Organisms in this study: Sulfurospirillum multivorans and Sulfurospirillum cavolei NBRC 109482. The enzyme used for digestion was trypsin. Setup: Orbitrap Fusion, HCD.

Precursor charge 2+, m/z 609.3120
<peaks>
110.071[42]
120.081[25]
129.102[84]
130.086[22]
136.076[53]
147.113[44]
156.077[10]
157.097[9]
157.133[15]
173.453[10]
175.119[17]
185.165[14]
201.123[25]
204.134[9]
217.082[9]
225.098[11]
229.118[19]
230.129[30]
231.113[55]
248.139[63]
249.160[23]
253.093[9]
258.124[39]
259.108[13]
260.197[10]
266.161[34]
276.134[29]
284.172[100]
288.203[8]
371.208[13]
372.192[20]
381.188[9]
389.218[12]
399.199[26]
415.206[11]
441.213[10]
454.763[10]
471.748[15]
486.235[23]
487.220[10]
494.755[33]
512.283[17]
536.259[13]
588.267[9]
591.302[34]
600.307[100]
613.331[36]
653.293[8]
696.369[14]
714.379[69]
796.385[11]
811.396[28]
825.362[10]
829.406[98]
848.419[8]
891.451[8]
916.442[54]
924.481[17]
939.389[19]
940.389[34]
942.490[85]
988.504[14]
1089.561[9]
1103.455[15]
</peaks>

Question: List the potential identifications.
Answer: QFLDTTLDHK 0.99

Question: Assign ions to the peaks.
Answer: 147.113: y1; 284.172: y2; 399.199: y3; 512.283: y4; 613.331: y5; 714.379: y6; 829.406: y7; 415.206: y7^2; 942.490: y8; 471.748: y8^2; 1089.561: y9; 276.134: b2; 389.218: b3; 536.259: b9^2; 129.102: y1-H2O; 130.086: y1-NH3; 266.161: y2-H2O; 381.188: y3-H2O; 696.369: y6-H2O; 811.396: y7-H2O; 924.481: y8-H2O; 258.124: b2-H2O; 259.108: b2-NH3; 371.208: b3-H2O; 372.192: b3-NH3; 486.235: b4-H2O; 487.220: b4-NH3; 588.267: b5-NH3; 916.442: b8-H2O; 248.139: a2; 600.307: precursor-H2O^2; 201.123: LD-CO internal; 217.082: DT internal; 225.098: DH-CO internal; 229.118: LD internal; 253.093: DH internal; 110.071: immonium H; 120.081: immonium F

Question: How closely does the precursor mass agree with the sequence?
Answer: m/z (calc) = 609.3117; error = +0.5 ppm.

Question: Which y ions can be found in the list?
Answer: y1, y2, y3, y4, y5, y6, y7, y8 and y9.

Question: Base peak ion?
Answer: m/z 600.307 corresponds to precursor-H2O^2, i.e. the whole peptide after loss of water.

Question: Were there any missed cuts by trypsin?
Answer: Count: 0.